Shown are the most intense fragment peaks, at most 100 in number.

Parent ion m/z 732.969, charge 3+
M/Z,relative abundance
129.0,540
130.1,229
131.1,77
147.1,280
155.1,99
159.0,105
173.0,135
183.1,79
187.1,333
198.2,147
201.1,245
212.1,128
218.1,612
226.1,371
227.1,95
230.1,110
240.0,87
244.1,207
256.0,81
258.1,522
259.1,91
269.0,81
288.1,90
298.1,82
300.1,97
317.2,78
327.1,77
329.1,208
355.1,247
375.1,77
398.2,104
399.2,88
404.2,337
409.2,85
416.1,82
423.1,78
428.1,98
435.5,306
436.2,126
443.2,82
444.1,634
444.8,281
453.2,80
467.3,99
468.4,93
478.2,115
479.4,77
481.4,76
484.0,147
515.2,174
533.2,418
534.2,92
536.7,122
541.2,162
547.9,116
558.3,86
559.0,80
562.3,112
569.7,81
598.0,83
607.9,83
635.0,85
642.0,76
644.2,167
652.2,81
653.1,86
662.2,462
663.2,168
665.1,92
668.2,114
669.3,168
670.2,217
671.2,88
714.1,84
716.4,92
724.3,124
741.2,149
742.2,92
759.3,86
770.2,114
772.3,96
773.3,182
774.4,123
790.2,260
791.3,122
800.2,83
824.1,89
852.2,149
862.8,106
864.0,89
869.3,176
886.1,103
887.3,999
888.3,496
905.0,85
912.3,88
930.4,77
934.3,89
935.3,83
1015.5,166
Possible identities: not identified
Neutral mass: 2195.885 Da

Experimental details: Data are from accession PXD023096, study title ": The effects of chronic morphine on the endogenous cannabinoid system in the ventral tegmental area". Sample species: Rattus norvegicus. Experimental condition: strain: Sprague Dawley; material: ventral tegmental area tissue; extract: RIPA lysate, SDS-PAGE in-gel trypsin digest. Instrument = Orbitrap Fusion Lumos. MS2 resolution: low (0.5 m/z tolerance).